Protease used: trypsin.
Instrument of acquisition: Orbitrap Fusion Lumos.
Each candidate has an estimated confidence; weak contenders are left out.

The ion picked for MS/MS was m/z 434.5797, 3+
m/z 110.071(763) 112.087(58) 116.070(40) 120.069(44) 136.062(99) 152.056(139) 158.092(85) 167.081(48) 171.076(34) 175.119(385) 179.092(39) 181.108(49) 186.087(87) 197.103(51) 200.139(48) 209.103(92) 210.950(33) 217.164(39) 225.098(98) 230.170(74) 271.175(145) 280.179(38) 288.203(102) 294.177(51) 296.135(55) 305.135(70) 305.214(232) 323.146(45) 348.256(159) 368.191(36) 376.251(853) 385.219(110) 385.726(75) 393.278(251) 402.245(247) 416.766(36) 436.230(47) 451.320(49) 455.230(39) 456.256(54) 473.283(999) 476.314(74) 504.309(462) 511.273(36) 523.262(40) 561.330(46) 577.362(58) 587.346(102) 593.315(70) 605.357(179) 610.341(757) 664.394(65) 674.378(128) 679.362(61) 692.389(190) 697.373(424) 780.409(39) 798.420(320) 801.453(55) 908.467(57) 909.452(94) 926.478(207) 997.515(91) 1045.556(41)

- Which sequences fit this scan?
  [+304.2071]-AQTSHANLR, 99%

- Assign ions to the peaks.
  y1 (175.119); y2 (288.203); y3 (402.245); y4 (473.283); y5 (610.341); y6 (697.373); y7 (798.420); y8 (926.478); b1 (376.251); b2 (504.309); b3 (605.357); b4 (692.389); y1-NH3 (158.092); y2-NH3 (271.175); y3-NH3 (385.219); y4-NH3 (456.256); y5-NH3 (593.315); y6-H2O (679.362); y7-H2O (780.409); y8-H2O (908.467); y8-NH3 (909.452); y8-NH3++ (455.230); b3-H2O (587.346); b4-H2O (674.378); a1 (348.256); a2 (476.314); a3 (577.362); a4 (664.394); internal HA-CO (181.108); internal AN (186.087); internal SH-CO (197.103); internal HA (209.103); internal SH (225.098); internal SHA (296.135); internal HAN (323.146); internal HANL (436.230); immonium H (110.071); immonium R-NH3 (112.087); whole tag (305.214)